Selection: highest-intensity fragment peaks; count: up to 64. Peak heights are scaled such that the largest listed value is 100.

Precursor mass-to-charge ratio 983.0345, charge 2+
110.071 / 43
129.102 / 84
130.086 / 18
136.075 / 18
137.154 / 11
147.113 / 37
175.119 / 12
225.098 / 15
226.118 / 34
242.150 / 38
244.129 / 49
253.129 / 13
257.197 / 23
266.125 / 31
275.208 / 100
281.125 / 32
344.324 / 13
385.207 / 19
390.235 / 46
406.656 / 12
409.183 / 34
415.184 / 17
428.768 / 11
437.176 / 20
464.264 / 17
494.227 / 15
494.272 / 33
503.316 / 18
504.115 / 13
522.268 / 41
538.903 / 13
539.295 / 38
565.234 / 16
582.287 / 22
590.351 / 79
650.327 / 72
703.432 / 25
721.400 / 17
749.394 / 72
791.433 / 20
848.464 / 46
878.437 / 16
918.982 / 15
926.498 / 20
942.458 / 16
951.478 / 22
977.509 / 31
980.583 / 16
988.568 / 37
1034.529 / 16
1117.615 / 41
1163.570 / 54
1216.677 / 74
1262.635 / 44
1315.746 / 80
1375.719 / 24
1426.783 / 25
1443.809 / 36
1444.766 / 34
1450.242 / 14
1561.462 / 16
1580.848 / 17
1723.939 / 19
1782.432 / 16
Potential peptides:
* IQE[+14.0157]HQVVEGEVISIDKK: 0.90
Theoretical neutral mass: 1964.0579 Da | Matched intensity: 78% | Bond coverage: 16 of 16 | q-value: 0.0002 | Observed mass: 1964.054 Da | Residues the ladder does not order: none
Peaks accounted for:
110.071 / 43 [imm. H]
129.102 / 84 [y(1)-H2O]
130.086 / 18 [y(1)-NH3]
136.075 / 18 [n/a]
137.154 / 11 [n/a]
147.113 / 37 [y(1)]
175.119 / 12 [n/a]
225.098 / 15 [n/a]
226.118 / 34 [n/a]
242.150 / 38 [b(2)]
244.129 / 49 [int DK]
253.129 / 13 [int E[+14.0157]H-CO]
257.197 / 23 [y(2)-H2O]
266.125 / 31 [int HQ]
275.208 / 100 [y(2)]
281.125 / 32 [int E[+14.0157]H]
344.324 / 13 [n/a]
385.207 / 19 [b(3)]
390.235 / 46 [y(3)]
406.656 / 12 [n/a]
409.183 / 34 [int QE[+14.0157]H]
415.184 / 17 [int VEGE]
428.768 / 11 [n/a]
437.176 / 20 [n/a]
464.264 / 17 [int HQVV]
494.227 / 15 [n/a]
494.272 / 33 [a(4)]
503.316 / 18 [y(4)]
504.115 / 13 [n/a]
522.268 / 41 [b(4)]
538.903 / 13 [n/a]
539.295 / 38 [n/a]
565.234 / 16 [n/a]
582.287 / 22 [b(10) 2+]
590.351 / 79 [y(5)]
650.327 / 72 [b(5)]
703.432 / 25 [y(6)]
721.400 / 17 [a(6)]
749.394 / 72 [b(6)]
791.433 / 20 [n/a]
848.464 / 46 [b(7)]
878.437 / 16 [n/a]
918.982 / 15 [n/a]
926.498 / 20 [y(16) 2+]
942.458 / 16 [n/a]
951.478 / 22 [n/a]
977.509 / 31 [b(8)]
980.583 / 16 [n/a]
988.568 / 37 [y(9)]
1034.529 / 16 [b(9)]
1117.615 / 41 [y(10)]
1163.570 / 54 [b(10)]
1216.677 / 74 [y(11)]
1262.635 / 44 [b(11)]
1315.746 / 80 [y(12)]
1375.719 / 24 [b(12)]
1426.783 / 25 [y(13)-NH3]
1443.809 / 36 [y(13)]
1444.766 / 34 [n/a]
1450.242 / 14 [n/a]
1561.462 / 16 [n/a]
1580.848 / 17 [y(14)]
1723.939 / 19 [y(15)]
1782.432 / 16 [n/a]

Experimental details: This one is from Prevotella intermedia ATCC 25611 = DSM 20706. Conditions of this sample: strain: ATCC 25611; medium: brain-heart infusion and tryptic soy broth with hemin, vitamin K and cysteine; time: 24 h growth. The digesting enzyme was trypsin. Measured on Orbitrap Fusion Lumos.